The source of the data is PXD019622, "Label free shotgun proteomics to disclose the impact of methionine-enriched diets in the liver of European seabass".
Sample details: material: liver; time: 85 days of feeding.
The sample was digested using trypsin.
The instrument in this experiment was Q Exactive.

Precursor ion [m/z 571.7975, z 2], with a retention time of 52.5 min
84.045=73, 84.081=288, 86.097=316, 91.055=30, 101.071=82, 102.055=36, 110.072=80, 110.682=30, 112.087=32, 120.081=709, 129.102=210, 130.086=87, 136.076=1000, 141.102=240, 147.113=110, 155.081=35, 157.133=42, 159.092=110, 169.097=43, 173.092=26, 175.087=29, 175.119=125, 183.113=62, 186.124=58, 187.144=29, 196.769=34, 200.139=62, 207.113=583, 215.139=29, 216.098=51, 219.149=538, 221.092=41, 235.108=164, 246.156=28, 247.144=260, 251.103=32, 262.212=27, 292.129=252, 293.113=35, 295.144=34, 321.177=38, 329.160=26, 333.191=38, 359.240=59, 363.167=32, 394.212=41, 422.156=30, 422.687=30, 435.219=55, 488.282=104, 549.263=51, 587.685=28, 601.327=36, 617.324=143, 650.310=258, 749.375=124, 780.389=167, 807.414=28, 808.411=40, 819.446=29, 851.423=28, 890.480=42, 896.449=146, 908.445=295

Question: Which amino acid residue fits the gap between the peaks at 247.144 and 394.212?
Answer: Gap 147.068: phenylalanine (F), residue mass 147.068.

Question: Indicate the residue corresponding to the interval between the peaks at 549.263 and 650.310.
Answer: The two peaks differ by 101.047; this matches threonine (T), residue mass 101.048.

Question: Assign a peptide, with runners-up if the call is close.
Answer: VFFVTNNSSK
Conf.: 0.99
Other contenders: none

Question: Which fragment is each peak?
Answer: 84.081 Imm-K-NH3, 120.081 Imm-F, 129.102 y1-H2O, 130.086 y1-NH3, 147.113 y1, 219.149 a2, 247.144 b2, 321.177 y3, 394.212 b3, 435.219 y4, 549.263 y5, 650.310 y6, 749.375 y7, 896.449 y8

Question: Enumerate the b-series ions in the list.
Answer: b2 and b3.

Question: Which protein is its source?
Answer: Glycerol-3-phosphate phosphatase (pgp, A0A8P4KFC9), residues 56 to 65.

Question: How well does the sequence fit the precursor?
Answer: The calculated m/z comes out at 571.7957, for an error of +3.2 ppm.